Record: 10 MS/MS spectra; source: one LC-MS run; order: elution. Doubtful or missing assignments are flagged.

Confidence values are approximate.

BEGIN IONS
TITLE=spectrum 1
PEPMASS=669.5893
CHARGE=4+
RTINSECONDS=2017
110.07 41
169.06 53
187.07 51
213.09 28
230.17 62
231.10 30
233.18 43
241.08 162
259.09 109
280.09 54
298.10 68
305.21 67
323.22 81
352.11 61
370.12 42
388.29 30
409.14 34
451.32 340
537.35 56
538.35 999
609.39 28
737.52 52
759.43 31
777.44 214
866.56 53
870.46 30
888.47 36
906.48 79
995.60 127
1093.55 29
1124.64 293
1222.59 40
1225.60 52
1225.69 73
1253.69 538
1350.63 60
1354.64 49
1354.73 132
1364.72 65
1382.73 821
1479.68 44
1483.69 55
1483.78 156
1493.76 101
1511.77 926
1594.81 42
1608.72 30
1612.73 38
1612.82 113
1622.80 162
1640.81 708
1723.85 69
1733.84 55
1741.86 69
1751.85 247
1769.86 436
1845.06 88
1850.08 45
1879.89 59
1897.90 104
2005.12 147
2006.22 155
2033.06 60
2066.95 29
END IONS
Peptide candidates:
* [TMTpro]-K[TMTpro]EEEEEEEEEE[Dehydrated]GASK[TMTpro] (confidence 0.85)
Modified residues: a TMTpro tag on the N-terminus, a TMTpro tag on K1, dehydration on E11 and a TMTpro tag on K15 | Calculated mass: 2674.3279 Da | Bonds covered: 13 of 14 | Order not fixed by the main ion series: E11-G12
Assigned peaks: y1+ 451.32 | y2+ 538.35 | y3+ 609.39 | y5+ 777.44 | y6+ 906.48 | b1+ 737.52 | b2+ 866.56 | b3+ 995.60 | b4+ 1124.64 | b5+ 1253.69 | b6+ 1382.73 | b7+ 1511.77 | b8+ 1640.81 | b9+ 1769.86 | b12+ 2066.95 | y5-H2O+ 759.43 | y6-H2O+ 888.47 | b6-H2O+ 1364.72 | b7-H2O+ 1493.76 | b8-H2O+ 1622.80 | b9-H2O+ 1751.85 | a5+ 1225.69 | a6+ 1354.73 | a7+ 1483.78 | a8+ 1612.82 | a9+ 1741.86 | int(E[Dehydrated]G) 169.06 | int(EE[Dehydrated]-CO) 213.09 | int(EE-CO) 231.10 | int(EE[Dehydrated]) 241.08 | int(EE) 259.09 | int(EE[Dehydrated]G-H2O) 280.09 | int(EE[Dehydrated]G) 298.10 | int(EEE[Dehydrated]-H2O) 352.11 | int(EEE[Dehydrated]) 370.12 | tag ion 305.21

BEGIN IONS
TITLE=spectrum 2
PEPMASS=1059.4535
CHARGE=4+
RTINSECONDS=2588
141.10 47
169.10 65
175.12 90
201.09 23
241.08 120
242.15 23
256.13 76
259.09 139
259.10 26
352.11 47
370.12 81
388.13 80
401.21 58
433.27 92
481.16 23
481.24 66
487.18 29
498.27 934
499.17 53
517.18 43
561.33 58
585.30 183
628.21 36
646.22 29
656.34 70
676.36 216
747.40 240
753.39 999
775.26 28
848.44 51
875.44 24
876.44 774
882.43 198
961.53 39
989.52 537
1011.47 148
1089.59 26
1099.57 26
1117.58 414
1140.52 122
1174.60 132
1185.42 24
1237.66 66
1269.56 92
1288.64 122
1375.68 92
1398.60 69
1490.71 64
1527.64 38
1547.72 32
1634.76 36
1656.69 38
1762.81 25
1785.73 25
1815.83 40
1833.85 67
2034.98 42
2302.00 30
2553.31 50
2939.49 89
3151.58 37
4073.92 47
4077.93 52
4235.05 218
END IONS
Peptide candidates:
* [TMTpro]-QQDAEIQGNSDGSQAGEDNAEEEEEEEEEPASPPER isolated at M+1 (confidence 0.98)
Modified residues: a TMTpro tag on the N-terminus | Calculated mass: 4232.7822 Da | Bonds covered: 29 of 35 | Order not fixed by the main ion series: G16-E21, P34-E35
Assigned peaks: y1+ 175.12 | y3+ 401.21 | y4+ 498.27 | y5+ 585.30 | y6+ 656.34 | y7+ 753.39 | y8+ 882.43 | y9+ 1011.47 | y10+ 1140.52 | y11+ 1269.56 | y12+ 1398.60 | y13+ 1527.64 | y14+ 1656.69 | y15+ 1785.73 | b1+ 433.27 | b2+ 561.33 | b3+ 676.36 | b4+ 747.40 | b5+ 876.44 | b6+ 989.52 | b7+ 1117.58 | b8+ 1174.60 | b9+ 1288.64 | b10+ 1375.68 | b11+ 1490.71 | b12+ 1547.72 | b13+ 1634.76 | b14+ 1762.81 | b15+ 1833.85 | y4-NH3+ 481.24 | b7-H2O+ 1099.57 | b15-H2O+ 1815.83 | b20-H2O+ 2302.00 | a5+ 848.44 | a6+ 961.53 | a7+ 1089.59 | int(PA-CO) 141.10 | int(PA) 169.10 | int(AE) 201.09 | int(EE-H2O) 241.08 | int(IQ) 242.15 | int(PAS) 256.13 | int(EE) 259.09 | int(EEE-H2O) 370.12 | int(EEE) 388.13 | int(EEEE) 517.18

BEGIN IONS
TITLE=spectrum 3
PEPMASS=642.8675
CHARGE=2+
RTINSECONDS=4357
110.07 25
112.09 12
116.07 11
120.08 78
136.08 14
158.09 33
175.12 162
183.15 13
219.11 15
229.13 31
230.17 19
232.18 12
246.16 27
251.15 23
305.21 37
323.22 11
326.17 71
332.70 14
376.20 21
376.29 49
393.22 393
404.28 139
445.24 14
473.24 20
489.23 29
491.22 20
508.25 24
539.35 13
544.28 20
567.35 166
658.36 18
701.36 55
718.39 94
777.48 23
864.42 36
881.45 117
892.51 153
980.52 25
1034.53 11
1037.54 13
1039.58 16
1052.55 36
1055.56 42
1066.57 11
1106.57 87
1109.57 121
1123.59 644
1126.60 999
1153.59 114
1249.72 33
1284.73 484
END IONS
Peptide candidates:
* [TMTpro]-VYPLDFAR (confidence 0.99)
Modified residues: a TMTpro tag on the N-terminus | Calculated mass: 1283.7199 Da | Bonds covered: 6 of 7 | Peptide ends: one end was not made by the enzyme | Order not fixed by the main ion series: P3-L4
Assigned peaks: y1+ 175.12 | y2+ 246.16 | y3+ 393.22 | y4+ 508.25 | y6+ 718.39 | y7+ 881.45 | b1+ 404.28 | b2+ 567.35 | b4+ 777.48 | b5+ 892.51 | b6+ 1039.58 | y1-NH3+ 158.09 | y2-NH3+ 229.13 | y3-NH3+ 376.20 | y4-NH3+ 491.22 | y6-NH3+ 701.36 | y7-NH3+ 864.42 | a1+ 376.29 | a2+ 539.35 | prec+ 1284.73 | int(PLD) 326.17 | int(PLDF) 473.24 | int(YPLD) 489.23 | int(PLDFA) 544.28 | imm(R-NH3) 112.09 | imm(F) 120.08 | imm(Y) 136.08 | tag ion 305.21

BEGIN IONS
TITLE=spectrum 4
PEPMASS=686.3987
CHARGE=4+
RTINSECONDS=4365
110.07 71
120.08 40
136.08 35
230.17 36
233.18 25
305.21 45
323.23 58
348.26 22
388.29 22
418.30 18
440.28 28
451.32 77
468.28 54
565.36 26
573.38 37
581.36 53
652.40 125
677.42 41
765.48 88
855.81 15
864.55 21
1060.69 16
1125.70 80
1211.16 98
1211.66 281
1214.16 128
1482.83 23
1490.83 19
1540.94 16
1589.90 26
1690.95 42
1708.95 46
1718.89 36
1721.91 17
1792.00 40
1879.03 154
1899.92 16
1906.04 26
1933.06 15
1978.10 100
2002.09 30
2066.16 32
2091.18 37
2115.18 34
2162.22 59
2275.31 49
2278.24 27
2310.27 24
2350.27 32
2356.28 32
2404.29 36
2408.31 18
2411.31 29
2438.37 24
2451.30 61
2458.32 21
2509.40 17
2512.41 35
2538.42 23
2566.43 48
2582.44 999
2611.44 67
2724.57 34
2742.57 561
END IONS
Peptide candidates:
* [TMTpro]-YIAIVSTTVETK[TMTpro]EPEK[TMTpro], carrying a sodium ion in place of a proton (+21.982 Da) at an undetermined site (confidence 0.90)
Assigned peaks: y1+ 451.32 | y3+ 677.42 | y7+ 1490.83 | y8+ 1589.90 | y9+ 1690.95 | y10+ 1792.00 | y11+ 1879.03 | y12+ 1978.10 | y13+ 2091.18 | y14+ 2162.22 | y15+ 2275.31 | b1+ 468.28 | b2+ 581.36 | b3+ 652.40 | b4+ 765.48 | b5+ 864.55 | b11+ 1482.83 | b13+ 2066.16 | a1+ 440.28 | prec+ 2742.57 | imm(Y) 136.08 | tag ion 305.21

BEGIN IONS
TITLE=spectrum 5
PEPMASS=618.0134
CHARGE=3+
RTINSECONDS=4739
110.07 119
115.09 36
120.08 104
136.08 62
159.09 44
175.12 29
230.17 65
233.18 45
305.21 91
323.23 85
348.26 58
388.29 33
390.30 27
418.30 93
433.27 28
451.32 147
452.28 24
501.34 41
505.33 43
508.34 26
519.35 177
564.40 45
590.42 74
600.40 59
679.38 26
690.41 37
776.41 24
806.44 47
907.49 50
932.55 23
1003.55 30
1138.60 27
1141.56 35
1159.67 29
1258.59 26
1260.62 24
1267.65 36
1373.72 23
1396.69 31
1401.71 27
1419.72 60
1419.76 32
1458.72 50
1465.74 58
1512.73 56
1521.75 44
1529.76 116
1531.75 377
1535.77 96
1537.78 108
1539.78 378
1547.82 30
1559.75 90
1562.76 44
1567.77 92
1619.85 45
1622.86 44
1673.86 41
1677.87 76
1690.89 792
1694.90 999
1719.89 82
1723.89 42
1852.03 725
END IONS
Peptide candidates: unassigned

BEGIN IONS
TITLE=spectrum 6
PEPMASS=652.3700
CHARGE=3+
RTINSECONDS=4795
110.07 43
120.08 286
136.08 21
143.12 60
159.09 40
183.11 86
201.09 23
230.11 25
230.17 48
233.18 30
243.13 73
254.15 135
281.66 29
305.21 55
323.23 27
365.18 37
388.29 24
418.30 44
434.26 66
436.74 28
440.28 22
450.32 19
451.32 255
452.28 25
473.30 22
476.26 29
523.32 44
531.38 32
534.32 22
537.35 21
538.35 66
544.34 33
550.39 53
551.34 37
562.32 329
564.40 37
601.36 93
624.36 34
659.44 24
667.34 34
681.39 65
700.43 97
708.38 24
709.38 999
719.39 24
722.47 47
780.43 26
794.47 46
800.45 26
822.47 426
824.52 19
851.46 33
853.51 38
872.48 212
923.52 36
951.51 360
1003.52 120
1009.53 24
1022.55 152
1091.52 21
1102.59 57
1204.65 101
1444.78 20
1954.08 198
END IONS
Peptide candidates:
* [TMTpro]-PAAGVGDMVMATVK[TMTpro] (confidence 0.99)
Modified residues: a TMTpro tag on the N-terminus and a TMTpro tag on K14 | Calculated mass: 1954.0877 Da | Bonds covered: 10 of 13 | Peptide ends: one end was not made by the enzyme | Order not fixed by the main ion series: P1-A2, G6-D7, A11-T12
Assigned peaks: y1+ 451.32 | y2+ 550.39 | y4+ 722.47 | y5+ 853.51 | b2+ 473.30 | b3+ 544.34 | b4+ 601.36 | b5+ 700.43 | b7+ 872.48 | b8+ 1003.52 | b9+ 1102.59 | tag ion 305.21

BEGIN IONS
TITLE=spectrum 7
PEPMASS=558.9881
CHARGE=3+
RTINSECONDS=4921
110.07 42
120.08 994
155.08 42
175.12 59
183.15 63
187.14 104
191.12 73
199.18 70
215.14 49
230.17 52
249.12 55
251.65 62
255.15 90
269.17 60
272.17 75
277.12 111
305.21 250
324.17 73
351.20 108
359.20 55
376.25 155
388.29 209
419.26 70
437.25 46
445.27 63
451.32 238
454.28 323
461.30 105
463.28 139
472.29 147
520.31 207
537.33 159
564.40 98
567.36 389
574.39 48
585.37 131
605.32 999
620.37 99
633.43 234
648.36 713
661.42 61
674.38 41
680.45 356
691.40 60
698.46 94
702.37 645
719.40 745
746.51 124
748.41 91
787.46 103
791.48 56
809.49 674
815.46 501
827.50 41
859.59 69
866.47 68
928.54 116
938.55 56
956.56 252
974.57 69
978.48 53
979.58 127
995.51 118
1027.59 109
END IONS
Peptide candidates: no peptide assigned

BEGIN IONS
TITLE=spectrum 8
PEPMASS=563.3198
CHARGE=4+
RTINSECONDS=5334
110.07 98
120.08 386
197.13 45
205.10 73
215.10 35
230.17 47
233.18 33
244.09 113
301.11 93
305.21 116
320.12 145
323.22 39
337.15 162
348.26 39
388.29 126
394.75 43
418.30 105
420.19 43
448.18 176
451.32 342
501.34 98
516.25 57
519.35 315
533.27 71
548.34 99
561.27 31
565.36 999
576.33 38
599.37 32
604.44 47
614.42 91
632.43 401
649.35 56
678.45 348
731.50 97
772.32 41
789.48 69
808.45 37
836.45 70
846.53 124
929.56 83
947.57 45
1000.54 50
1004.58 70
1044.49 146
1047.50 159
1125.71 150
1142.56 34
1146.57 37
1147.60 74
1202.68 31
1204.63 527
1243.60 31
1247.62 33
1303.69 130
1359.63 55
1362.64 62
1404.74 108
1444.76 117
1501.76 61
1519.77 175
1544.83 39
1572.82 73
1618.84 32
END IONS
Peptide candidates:
* [TMTpro]-LTIVDTVGFGDQINK[TMTpro] plus a sodium ion in place of a proton (+21.982 Da), site not determined (confidence 0.90)
Assigned peaks: y1+ 451.32 | y2+ 565.36 | y3+ 678.45 | y6+ 1000.54 | y7+ 1147.60 | y8+ 1204.63 | y9+ 1303.69 | y10+ 1404.74 | y11+ 1519.77 | y12+ 1618.84 | b1+ 418.30 | b2+ 519.35 | b3+ 632.43 | b4+ 731.50 | b5+ 846.53 | b6+ 947.57 | b11+ 1444.76 | b12+ 1572.82 | y2-NH3+ 548.34 | y4-NH3+ 789.48 | y11-H2O+ 1501.76 | b2-H2O+ 501.34 | b3-H2O+ 614.42 | b6-H2O+ 929.56 | a3+ 604.44 | a12+ 1544.83 | int(GF) 205.10 | int(VD) 215.10 | imm(F) 120.08 | tag ion 305.21

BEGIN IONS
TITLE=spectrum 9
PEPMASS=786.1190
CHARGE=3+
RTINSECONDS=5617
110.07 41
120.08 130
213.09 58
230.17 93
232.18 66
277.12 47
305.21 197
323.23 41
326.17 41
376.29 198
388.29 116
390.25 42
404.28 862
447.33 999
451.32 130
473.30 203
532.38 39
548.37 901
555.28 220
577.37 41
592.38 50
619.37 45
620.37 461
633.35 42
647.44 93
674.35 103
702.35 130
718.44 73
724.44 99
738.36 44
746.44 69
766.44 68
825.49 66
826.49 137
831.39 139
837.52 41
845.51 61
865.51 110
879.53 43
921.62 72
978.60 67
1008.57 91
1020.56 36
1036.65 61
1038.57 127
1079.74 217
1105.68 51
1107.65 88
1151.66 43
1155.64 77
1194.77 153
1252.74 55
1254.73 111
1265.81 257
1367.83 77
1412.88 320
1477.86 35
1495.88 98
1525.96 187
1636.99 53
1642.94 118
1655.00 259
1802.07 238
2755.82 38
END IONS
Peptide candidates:
* [TMTpro]-VC[Trioxidation]FELFADK[TMTpro]VPK[TMTpro] (confidence 0.90)
Modified residues: a TMTpro tag on the N-terminus, trioxidation on C2, a TMTpro tag on K9 and a TMTpro tag on K12 | Calculated mass: 2355.3330 Da | Bonds covered: 11 of 11 | Order not fixed by the main ion series: none
Assigned peaks: y1+ 451.32 | y2+ 548.37 | y3+ 647.44 | y4+ 1079.74 | y5+ 1194.77 | y6+ 1265.81 | y7+ 1412.88 | y8+ 1525.96 | y9+ 1655.00 | y10+ 1802.07 | b1+ 404.28 | b2+ 555.28 | b3+ 702.35 | b4+ 831.39 | y9-H2O+ 1636.99 | a1+ 376.29 | a3+ 674.35 | int(FE) 277.12 | int(K[TMTpro]V) 532.38 | int(ADK[TMTpro]) 619.37 | int(ADK[TMTpro]V) 718.44 | int(FADK[TMTpro]) 766.44 | imm(F) 120.08 | tag ion 305.21

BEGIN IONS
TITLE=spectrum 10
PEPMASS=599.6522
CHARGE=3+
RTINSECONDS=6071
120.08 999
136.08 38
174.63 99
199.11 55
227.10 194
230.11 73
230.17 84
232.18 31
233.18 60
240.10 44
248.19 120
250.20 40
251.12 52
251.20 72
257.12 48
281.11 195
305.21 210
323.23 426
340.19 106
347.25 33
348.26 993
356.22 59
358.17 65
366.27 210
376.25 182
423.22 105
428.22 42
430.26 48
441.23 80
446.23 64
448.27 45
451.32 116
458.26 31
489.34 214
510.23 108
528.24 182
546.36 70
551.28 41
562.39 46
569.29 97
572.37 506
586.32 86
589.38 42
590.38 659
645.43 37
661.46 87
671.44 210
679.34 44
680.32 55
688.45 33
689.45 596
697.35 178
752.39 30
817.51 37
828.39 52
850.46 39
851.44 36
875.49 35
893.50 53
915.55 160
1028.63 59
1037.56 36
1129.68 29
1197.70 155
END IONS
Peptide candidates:
* [TMTpro]-ALTVPELTQQMFD (confidence 0.99)
Modified residues: a TMTpro tag on the N-terminus | Calculated mass: 1795.9351 Da | Bonds covered: 8 of 12 | Peptide ends: one end was not made by the enzyme | Order not fixed by the main ion series: P5-E6, Q9-M11, F12-D13
Assigned peaks: y2+ 281.11 | b1+ 376.25 | b2+ 489.34 | b3+ 590.38 | b4+ 689.45 | b6+ 915.55 | b7+ 1028.63 | b8+ 1129.68 | b3-H2O+ 572.37 | b4-H2O+ 671.44 | a1+ 348.26 | a3+ 562.39 | a4+ 661.46 | int(PE-CO) 199.11 | int(PE) 227.10 | int(TQ) 230.11 | int(QQ) 257.12 | int(PEL) 340.19 | int(TQQ) 358.17 | int(PELT) 441.23 | int(PELTQ) 569.29 | int(PELTQQ) 697.35 | imm(F) 120.08 | tag ion 305.21

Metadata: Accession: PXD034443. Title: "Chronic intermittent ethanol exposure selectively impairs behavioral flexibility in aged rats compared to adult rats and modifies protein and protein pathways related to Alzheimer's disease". The material is from Rattus norvegicus. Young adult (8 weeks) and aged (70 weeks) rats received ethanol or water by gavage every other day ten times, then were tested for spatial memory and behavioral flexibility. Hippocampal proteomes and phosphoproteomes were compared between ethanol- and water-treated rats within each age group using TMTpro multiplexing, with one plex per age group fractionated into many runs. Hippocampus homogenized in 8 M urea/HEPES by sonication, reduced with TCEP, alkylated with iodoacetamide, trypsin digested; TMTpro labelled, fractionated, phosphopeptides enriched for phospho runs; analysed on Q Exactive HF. Experimental condition: material: hippocampus; time: aged (70 weeks old at start); tmt mix: ethanol gavage and water gavage rats; fraction: 10. The proteins were cleaved with trypsin. Measured on Q Exactive HF.